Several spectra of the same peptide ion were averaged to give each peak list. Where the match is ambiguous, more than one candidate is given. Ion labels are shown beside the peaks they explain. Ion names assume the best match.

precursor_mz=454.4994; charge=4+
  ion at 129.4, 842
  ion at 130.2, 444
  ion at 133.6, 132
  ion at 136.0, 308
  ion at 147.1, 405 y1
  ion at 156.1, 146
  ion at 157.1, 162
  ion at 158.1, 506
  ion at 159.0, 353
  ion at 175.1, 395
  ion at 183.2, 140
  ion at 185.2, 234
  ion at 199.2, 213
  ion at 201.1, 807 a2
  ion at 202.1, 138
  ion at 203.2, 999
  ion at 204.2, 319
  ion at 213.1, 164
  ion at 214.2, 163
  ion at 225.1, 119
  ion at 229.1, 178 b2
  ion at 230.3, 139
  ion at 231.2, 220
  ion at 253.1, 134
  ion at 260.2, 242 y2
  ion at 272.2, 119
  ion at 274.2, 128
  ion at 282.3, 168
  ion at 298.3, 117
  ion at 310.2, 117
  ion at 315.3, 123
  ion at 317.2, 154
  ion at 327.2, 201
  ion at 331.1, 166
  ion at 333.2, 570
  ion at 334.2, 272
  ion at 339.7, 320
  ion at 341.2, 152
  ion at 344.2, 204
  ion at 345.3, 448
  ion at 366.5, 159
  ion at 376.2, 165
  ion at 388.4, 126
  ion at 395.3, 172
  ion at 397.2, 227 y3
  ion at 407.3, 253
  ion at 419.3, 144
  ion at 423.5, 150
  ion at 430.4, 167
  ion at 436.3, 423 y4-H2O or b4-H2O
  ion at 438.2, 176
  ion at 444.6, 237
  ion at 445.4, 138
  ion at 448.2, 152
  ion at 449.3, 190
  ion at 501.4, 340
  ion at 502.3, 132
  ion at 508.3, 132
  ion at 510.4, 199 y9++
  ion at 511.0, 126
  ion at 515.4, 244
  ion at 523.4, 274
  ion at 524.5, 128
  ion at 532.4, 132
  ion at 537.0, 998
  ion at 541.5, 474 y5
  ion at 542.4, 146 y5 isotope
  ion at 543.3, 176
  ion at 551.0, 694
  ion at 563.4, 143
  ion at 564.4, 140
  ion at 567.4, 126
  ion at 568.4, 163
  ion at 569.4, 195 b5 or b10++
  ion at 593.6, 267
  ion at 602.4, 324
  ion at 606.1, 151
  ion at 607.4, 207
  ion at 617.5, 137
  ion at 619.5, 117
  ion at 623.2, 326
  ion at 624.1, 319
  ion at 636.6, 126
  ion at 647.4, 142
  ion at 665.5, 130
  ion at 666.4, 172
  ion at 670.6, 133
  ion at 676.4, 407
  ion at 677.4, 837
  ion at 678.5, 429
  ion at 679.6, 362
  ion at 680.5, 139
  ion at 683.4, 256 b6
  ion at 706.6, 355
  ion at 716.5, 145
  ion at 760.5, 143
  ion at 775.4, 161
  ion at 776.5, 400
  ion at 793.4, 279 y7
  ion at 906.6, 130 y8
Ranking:
1. DIKPDNLLLDHSGHLK	firm, 99%
Mods: none
Explained intensity: 15%
Cleavages seen: 9 of 15

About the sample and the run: The sample comes from Zea mays. How were the ions fragmented? By HCD. Low-resolution MS/MS; allow 0.5 m/z on fragment masses.